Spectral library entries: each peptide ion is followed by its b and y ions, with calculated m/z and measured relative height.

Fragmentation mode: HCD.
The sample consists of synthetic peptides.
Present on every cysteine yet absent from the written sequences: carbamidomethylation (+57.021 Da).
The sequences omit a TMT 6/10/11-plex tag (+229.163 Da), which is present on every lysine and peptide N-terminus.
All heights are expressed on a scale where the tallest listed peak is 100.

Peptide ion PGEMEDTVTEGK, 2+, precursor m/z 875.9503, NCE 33
376.276 : 25 y1
384.244 : 12 b2
433.297 : 100 y2
513.287 : 62 b3
562.340 : 25 y3
644.328 : 25 b4
663.387 : 50 y4
762.456 : 25 y5
773.370 : 25 b5
863.504 : 75 y6
888.397 : 88 b6
978.531 : 25 y7
989.445 : 25 b7
1088.513 : 25 b8
1107.573 : 12 y8
1238.614 : 12 y9
1318.603 : 25 b10

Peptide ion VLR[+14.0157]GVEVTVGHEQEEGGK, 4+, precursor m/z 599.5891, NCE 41
217.152 : 2 y2++
245.663 : 1 y3++
329.239 : 5 b1
376.276 : 12 y1
384.768 : 2 b5++
433.297 : 13 y2
442.323 : 2 b2
449.290 : 17 b6++
464.284 : 7 b11+++
490.319 : 48 y3
498.824 : 13 b7++
507.298 : 10 b12+++
549.348 : 46 b8++
549.984 : 6 b13+++
592.998 : 1 b14+++
598.882 : 21 b9++
619.361 : 26 y4
627.393 : 100 b10++
695.922 : 5 b11++
748.404 : 21 y5
760.443 : 3 b12++
876.462 : 6 y6
897.572 : 3 b6
1005.505 : 2 y7
1097.688 : 6 b8
1196.756 : 2 b9
1253.778 : 9 b10

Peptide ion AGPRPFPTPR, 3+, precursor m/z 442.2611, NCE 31
120.081 : 3 imm F
175.119 : 29 y1
235.640 : 8 y4++
272.172 : 12 y2
301.207 : 14 b1
306.195 : 100 b4++
354.721 : 2 b5++
357.700 : 5 y6++
358.229 : 51 b2
373.219 : 4 y3
428.256 : 57 b6++
455.282 : 3 b3
470.272 : 76 y4
476.782 : 6 b7++
484.277 : 3 y8++
512.788 : 9 y9++
527.306 : 50 b8++
575.832 : 13 b9++
611.383 : 3 b4
617.341 : 12 y5
714.393 : 89 y6
855.504 : 2 b6